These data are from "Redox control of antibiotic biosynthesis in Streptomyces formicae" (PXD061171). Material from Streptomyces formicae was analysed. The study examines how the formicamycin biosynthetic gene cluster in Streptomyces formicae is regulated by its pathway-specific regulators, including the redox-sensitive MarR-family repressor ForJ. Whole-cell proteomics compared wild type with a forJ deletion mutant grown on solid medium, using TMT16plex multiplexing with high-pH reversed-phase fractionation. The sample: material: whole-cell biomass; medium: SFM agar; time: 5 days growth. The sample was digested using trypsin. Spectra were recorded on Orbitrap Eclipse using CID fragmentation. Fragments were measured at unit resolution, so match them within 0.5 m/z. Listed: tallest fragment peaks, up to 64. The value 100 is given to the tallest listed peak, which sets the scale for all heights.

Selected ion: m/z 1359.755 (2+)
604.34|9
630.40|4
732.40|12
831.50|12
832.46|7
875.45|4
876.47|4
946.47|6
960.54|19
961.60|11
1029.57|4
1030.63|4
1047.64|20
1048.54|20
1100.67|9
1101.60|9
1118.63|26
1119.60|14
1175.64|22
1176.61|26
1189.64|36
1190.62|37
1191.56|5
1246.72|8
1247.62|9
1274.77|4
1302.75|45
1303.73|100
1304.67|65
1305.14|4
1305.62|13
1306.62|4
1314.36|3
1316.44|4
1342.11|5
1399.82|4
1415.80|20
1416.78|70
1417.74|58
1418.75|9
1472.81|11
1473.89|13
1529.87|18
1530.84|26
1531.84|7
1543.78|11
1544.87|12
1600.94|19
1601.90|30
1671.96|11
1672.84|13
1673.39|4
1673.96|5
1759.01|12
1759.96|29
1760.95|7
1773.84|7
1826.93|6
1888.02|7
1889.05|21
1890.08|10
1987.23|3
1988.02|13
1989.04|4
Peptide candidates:
1. [+304.2071]-GIEQVESAAILGAGATASSALAALSR (prob. 99%)
Modified residues: a TMTpro tag on the N-terminus; Theoretical neutral mass: 2717.4884 Da; Intensity explained: 66%; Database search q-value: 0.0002; Protein match: Shikimate 5-dehydrogenase I alpha (KY5_1280c, A0A291Q464); Residues: 121-146; Organism: Streptomyces formicae; Observed mass: 2717.495 Da
Interpreted peaks: 630.40 -> y6, 875.45 -> y9, 946.47 -> y10, 1175.64 -> y13, 1246.72 -> y14, 1303.73 -> y15, 1416.78 -> y16, 1529.87 -> y17, 1759.01 -> y20, 1888.02 -> y21, 1987.23 -> y22, 604.34 -> b3, 732.40 -> b4, 831.50 -> b5, 960.54 -> b6, 1189.64 -> b9, 1302.75 -> b10, 1415.80 -> b11, 1472.81 -> b12, 1543.78 -> b13, 1399.82 -> y16-NH3, 1826.93 -> b17-NH3, 1274.77 -> a10, 1047.64 -> y11 or b7, 1100.67 -> y12-H2O or b8-H2O, 1101.60 -> b8-NH3 or y12-NH3, 1118.63 -> b8 or y12, 1600.94 -> y18 or b14, 1671.96 -> y19 or b15, 832.46 -> b5 isotope, 961.60 -> b6 isotope, 1304.67 -> y15 isotope, 1417.74 -> y16 isotope, 1544.87 -> b13 isotope